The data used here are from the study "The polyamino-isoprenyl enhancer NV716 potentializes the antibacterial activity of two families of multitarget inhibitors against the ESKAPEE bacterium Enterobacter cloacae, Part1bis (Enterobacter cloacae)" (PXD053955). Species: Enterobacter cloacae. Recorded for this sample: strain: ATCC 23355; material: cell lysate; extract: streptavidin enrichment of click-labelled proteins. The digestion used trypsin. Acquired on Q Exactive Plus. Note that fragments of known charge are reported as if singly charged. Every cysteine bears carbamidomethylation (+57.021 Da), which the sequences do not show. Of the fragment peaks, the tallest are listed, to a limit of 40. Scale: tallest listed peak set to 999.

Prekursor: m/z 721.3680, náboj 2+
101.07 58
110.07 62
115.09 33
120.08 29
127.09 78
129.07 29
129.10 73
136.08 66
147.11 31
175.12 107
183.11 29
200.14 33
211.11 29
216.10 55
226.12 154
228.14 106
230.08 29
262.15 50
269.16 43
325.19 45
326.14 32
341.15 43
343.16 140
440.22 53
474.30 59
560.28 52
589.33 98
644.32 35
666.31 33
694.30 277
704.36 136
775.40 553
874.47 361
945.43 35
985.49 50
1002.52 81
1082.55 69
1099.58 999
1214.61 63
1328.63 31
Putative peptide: INDPQVADDVISR
Probability: 99%
Monoisotopic mass: 1440.7209 Da
Explained intensity: 77%
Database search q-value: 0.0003
Residues whose order the peaks leave open: I1-N2, V10-I11
Fragment matches: Q immonium 101.07; y1 175.12; a2 200.14; b2-NH3 211.11; int PQ 226.12; b2 228.14; int ND 230.08; y2 262.15; int PQV 325.19; b3-NH3 326.14; int DPQ 341.15; b3 343.16; b4 440.22; y4 474.30; y5 589.33; y6 704.36; y7 775.40; y8 874.47; y9-NH3 985.49; y9 1002.52; y10-NH3 1082.55; y10 1099.58; y11 1214.61